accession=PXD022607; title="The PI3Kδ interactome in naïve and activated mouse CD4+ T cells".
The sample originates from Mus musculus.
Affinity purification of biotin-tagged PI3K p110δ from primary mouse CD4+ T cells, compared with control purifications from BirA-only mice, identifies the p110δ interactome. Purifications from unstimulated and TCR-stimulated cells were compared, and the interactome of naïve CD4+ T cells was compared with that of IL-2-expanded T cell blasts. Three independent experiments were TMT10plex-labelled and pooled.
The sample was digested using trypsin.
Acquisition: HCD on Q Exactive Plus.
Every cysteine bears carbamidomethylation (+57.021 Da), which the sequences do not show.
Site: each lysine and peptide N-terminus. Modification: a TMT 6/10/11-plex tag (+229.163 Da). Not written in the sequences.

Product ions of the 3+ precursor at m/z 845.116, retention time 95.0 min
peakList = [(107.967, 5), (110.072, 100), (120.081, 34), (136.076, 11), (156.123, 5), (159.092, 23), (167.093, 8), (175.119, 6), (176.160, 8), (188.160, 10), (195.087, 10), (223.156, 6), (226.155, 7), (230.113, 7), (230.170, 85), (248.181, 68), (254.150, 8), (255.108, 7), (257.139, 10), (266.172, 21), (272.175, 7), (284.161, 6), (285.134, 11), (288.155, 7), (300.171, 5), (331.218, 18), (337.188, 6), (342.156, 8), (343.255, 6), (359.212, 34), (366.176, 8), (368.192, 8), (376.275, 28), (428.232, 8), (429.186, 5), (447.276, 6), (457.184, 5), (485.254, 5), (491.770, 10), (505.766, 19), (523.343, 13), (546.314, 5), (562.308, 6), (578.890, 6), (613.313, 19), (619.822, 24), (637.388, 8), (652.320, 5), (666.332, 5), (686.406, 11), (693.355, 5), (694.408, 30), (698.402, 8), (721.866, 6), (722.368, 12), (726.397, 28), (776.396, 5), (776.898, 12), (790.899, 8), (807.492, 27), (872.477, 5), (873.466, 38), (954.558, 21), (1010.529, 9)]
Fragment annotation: {"376.275": "y1 +K", "523.343": "y2 +F", "637.388": "y3 +N", "694.408": "y4 +G", "807.492": "y5 +L", "954.558": "y6 +F", "546.314": "y7 2+ +H", "359.212": "b1 +E", "428.232": "b2 +S(-h2o)", "485.254": "b3 +G", "613.313": "b4 +Q", "726.397": "b5 +L", "873.466": "b6 +F", "1010.529": "b7 +H", "505.766": "b7 2+", "562.308": "b8 2+ +I", "619.822": "b9 2+ +D", "693.355": "b10 2+ +F", "721.866": "b11 2+ +G", "331.218": "a1", "698.402": "a5", "167.093": "int(GH-CO)", "195.087": "int(GH)", "255.108": "int(S(-h2o)GQ)", "257.139": "int(FH-CO)", "285.134": "int(FH)", "342.156": "int(FGH)", "366.176": "int(HID)", "368.192": "int(S(-h2o)GQL)", "457.184": "int(DFGH)", "110.072": "imm H", "120.081": "imm F", "230.170": "tag ion"}
Proposed peptide: ES(-h2o)GQLFHIDFGHFLGNFK
Estimated probability: 85%
Close rivals: none found
Formula: C115[13C]8H175N27[15N]2O29
Share of listed intensity explained: 68%
Backbone bonds with an ion: 17 of 17
Measured neutral mass: 2532.326 Da
Residues the ladder does not order: none